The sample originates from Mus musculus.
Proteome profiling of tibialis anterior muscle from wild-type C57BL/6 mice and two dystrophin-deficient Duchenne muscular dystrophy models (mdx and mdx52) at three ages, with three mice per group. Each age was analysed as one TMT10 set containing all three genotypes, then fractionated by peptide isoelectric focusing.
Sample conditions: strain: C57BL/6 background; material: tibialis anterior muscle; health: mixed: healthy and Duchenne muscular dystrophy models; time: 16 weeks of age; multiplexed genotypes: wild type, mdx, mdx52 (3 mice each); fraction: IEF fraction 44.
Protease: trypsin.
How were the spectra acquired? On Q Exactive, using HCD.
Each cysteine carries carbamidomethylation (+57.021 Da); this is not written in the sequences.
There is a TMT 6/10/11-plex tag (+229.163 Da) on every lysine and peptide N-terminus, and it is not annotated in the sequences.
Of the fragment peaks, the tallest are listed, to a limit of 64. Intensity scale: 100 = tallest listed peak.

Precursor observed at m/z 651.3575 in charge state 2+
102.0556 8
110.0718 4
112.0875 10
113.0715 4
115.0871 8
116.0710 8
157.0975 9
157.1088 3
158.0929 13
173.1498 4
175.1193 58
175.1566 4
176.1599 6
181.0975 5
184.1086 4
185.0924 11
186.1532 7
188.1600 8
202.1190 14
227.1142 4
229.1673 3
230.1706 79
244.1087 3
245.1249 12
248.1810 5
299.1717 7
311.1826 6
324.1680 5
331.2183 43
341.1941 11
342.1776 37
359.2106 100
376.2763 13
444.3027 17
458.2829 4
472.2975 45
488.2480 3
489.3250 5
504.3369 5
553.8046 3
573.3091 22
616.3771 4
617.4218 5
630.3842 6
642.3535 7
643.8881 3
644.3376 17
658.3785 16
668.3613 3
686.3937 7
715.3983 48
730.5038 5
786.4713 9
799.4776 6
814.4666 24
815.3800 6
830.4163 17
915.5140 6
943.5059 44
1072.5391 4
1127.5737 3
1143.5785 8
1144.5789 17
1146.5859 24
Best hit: EIWGVEPSR
Chance of being right: 99%
Mods: only the fixed ones
Calculated monoisotopic mass: 1300.6978 Da
Precursor error: +2.0 ppm
Bond coverage: 7 of 8
Fragment matches:
102.0556 8 immonium E
110.0718 4 unknown
112.0875 10 immonium R-NH3
113.0715 4 unknown
115.0871 8 unknown
116.0710 8 unknown
157.0975 9 int GV
157.1088 3 y1-H2O
158.0929 13 y1-NH3
173.1498 4 unknown
175.1193 58 y1
175.1566 4 unknown
176.1599 6 unknown
181.0975 5 unknown
184.1086 4 unknown
185.0924 11 int PS
186.1532 7 unknown
188.1600 8 unknown
202.1190 14 unknown
227.1142 4 unknown
229.1673 3 unknown
230.1706 79 tag ion
244.1087 3 int WG
245.1249 12 y2-NH3
248.1810 5 unknown
299.1717 7 unknown
311.1826 6 unknown
324.1680 5 unknown
331.2183 43 a1
341.1941 11 y3-H2O
342.1776 37 y3-NH3
359.2106 100 b1
376.2763 13 unknown
444.3027 17 a2
458.2829 4 unknown
472.2975 45 b2
488.2480 3 y4
489.3250 5 unknown
504.3369 5 unknown
553.8046 3 unknown
573.3091 22 unknown
616.3771 4 unknown
617.4218 5 unknown
630.3842 6 a3
642.3535 7 parent-H2O²⁺
643.8881 3 unknown
644.3376 17 y6
658.3785 16 b3
668.3613 3 unknown
686.3937 7 unknown
715.3983 48 b4
730.5038 5 unknown
786.4713 9 a5
799.4776 6 unknown
814.4666 24 b5
815.3800 6 unknown
830.4163 17 y7
915.5140 6 a6
943.5059 44 b6
1072.5391 4 unknown
1127.5737 3 unknown
1143.5785 8 unknown
1144.5789 17 unknown
1146.5859 24 unknown